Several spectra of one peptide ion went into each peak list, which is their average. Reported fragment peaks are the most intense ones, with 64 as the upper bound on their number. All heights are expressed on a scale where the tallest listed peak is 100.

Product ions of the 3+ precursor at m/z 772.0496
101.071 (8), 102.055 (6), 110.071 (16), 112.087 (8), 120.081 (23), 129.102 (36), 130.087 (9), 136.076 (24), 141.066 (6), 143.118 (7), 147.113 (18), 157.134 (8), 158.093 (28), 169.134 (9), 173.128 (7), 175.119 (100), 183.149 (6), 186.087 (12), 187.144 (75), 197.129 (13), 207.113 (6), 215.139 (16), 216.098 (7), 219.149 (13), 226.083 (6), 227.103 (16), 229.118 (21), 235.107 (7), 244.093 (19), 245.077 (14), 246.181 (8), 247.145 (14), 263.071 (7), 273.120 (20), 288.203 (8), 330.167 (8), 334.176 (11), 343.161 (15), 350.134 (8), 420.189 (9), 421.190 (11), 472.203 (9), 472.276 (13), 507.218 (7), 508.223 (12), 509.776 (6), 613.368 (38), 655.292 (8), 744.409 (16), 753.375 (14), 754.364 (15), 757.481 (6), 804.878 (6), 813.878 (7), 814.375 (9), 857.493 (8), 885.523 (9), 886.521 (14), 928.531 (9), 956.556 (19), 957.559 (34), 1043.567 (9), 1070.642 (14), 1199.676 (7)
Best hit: NATTN(deam)SSHGVTSIDAIMPVLER, probability 75%; else N(deam)ATTNSSHGVTSIDAIMPVLER, probability 10%
From protein: Dihydroorotase (pyrC, P05020)
Species: Escherichia coli
Marked peaks (first sequence): 175.119 = y1+, 613.368 = y5+, 744.409 = y6+, 857.493 = y7+, 928.531 = y8+, 1043.567 = y9+, 186.087 = b2+, 158.093 = a2+, 102.055 = E immonium, 110.071 = H immonium, 112.087 = R-NH3 immonium

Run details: Species sampled: Escherichia coli. Note that fragmentation was by HCD.